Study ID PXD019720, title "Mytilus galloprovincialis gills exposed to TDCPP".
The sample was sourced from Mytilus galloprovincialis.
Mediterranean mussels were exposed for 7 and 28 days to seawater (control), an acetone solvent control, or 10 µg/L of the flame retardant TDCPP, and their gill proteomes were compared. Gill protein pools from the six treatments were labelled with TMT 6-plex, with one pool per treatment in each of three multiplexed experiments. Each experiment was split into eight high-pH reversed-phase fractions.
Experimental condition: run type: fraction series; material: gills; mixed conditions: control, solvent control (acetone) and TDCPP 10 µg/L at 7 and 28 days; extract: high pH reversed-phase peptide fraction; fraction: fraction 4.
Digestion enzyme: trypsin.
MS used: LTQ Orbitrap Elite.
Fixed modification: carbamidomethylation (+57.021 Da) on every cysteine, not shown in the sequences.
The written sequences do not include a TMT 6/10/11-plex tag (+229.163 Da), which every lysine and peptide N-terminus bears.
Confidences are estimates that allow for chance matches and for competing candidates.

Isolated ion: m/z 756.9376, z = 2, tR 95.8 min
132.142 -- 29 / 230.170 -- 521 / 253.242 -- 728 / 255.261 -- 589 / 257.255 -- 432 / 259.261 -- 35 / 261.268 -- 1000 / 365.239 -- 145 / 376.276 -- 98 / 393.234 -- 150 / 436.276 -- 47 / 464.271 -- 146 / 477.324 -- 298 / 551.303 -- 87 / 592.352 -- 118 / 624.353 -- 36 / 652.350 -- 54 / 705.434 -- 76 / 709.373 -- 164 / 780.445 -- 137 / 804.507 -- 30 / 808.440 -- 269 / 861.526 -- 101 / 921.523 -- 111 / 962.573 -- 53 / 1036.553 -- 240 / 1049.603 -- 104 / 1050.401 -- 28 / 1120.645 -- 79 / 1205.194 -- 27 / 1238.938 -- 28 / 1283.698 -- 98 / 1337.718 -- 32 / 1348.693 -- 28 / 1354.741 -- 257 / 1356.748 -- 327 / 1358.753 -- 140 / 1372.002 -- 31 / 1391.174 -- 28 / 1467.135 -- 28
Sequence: YASTGVIDTK
Certainty: 99%
Molecular formula: C62[13C]8H115N13[15N]2O21
Monoisotopic mass: 1511.8601 Da
Share of listed intensity explained: 44%
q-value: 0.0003
From protein: Uncharacterized protein (MGAL_10B029697, A0A8B6GZK4)
Protein's organism: Mytilus galloprovincialis
Residues the ladder does not order: none
Labelled peaks: 230.170 [tag ion], 477.324 [y2], 808.440 [b6], 1036.553 [b8], 709.373 [b5], 393.234 [b1], 464.271 [b2], 365.239 [a1], 780.445 [a6], 592.352 [y3], 921.523 [b7], 1049.603 [y8], 861.526 [y6], 376.276 [y1], 551.303 [b3], 1120.645 [y9], 705.434 [y4], 652.350 [b4], 962.573 [y7], 436.276 [a2], 624.353 [a4], 804.507 [y5]